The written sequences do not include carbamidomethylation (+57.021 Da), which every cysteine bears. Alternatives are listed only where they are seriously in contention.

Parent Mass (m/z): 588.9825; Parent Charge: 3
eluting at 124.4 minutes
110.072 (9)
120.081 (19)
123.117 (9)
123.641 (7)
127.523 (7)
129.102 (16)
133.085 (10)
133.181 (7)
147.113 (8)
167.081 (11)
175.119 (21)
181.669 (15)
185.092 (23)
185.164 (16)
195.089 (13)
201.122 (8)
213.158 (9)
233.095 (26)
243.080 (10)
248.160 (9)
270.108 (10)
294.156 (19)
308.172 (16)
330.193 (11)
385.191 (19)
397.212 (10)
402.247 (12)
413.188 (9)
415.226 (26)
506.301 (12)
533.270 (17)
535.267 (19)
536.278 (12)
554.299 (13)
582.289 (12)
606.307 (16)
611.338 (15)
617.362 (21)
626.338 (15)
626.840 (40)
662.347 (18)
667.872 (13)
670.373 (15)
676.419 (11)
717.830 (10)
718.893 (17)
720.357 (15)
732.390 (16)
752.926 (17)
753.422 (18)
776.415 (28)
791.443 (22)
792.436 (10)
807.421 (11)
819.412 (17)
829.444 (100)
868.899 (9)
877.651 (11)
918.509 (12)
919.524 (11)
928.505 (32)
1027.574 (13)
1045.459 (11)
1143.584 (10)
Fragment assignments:
147.113: y1 +K
248.160: y2 +T
617.362: y6
732.390: y7 +D
829.444: y8 +P
415.226: y8(2+)
928.505: y9 +V
1027.574: y10 +V
611.338: y12(2+) +GH
667.872: y13(2+) +I
752.926: y15(2+) +GL
129.102: y1-H2O
243.080: b2-H2O
413.188: b4-H2O
720.357: b7-H2O
819.412: b8-H2O
233.095: a2
270.108: internal PDG
294.156: internal GHV
308.172: internal IGH
582.289: internal PDGQAL
110.072: immonium H
753.422: y15(2+) iso1
Suggested sequence: EMGLIGHVVPDGQALTK (confidence 0.99)
Chemical formula: C77H129N21O24S
Calculated mass: 1763.9240 Da
Backbone bonds with an ion: 10 of 16
From protein: Enoyl-CoA hydratase EchA19 (echA19, O53561)
Residues: 181-197

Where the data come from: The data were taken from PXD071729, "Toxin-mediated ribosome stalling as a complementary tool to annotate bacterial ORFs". The sample was obtained from Mycobacterium tuberculosis H37Rv. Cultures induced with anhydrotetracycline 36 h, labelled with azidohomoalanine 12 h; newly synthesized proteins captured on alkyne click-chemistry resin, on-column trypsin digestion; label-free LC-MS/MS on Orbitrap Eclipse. The protease used was trypsin. Source instrument: Orbitrap Eclipse.